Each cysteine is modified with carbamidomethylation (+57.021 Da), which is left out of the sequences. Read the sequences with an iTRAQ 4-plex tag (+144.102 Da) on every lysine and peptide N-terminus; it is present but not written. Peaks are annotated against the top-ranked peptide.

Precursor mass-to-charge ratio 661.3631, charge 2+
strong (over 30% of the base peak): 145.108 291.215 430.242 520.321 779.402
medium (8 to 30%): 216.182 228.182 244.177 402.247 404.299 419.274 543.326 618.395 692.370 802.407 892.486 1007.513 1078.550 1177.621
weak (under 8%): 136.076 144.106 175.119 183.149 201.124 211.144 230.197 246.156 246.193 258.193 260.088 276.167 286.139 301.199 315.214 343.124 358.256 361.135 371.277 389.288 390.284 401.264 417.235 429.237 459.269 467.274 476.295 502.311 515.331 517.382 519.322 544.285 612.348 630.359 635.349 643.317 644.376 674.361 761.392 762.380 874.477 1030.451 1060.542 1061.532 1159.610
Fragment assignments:
- 145.108: intact tag
- 201.124: internal IS
- 216.182: a1
- 244.177: b1
- 260.088: internal SGD
- 291.215: y1
- 315.214: b2
- 361.135: internal SGDT
- 401.264: y2-H2O
- 402.247: a3
- 419.274: y2
- 430.242: b3
- 502.311: y3-H2O
- 515.331: a4
- 520.321: y3
- 543.326: b4
- 612.348: b5-H2O
- 630.359: b5
- 635.349: y4
- 674.361: y5-H2O
- 692.370: y5
- 761.392: y6-H2O
- 762.380: y6-NH3
- 779.402: y6
- 802.407: b7
- 874.477: y7-H2O
- 892.486: y7
- 1007.513: y8
- 1060.542: y9-H2O
- 1061.532: y9-NH3
- 1078.550: y9
Leading candidate: VADISGDTQK
P(correct): 0.99
Calculated mass: 1320.7129 Da
Precursor error: -0.9 ppm
Share of listed intensity explained: 78%
Bonds covered: 9 of 9
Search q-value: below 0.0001
From protein: Staphylococcal nuclease domain-containing protein 1 (Snd1, Q78PY7)
Location: 504-513
Species: Mus musculus
Precursor neutral mass: 1320.712 Da
Order not shown by the fragments: none

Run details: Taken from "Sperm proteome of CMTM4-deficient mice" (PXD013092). In terms of species, the sample is from Mus musculus. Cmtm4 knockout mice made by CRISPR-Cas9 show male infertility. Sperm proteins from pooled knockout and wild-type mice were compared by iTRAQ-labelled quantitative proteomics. Sample details: material: sperm; itraq mix: Cmtm4 knockout and wild type. The peptides come from proteins digested with trypsin. The instrument used was Q Exactive.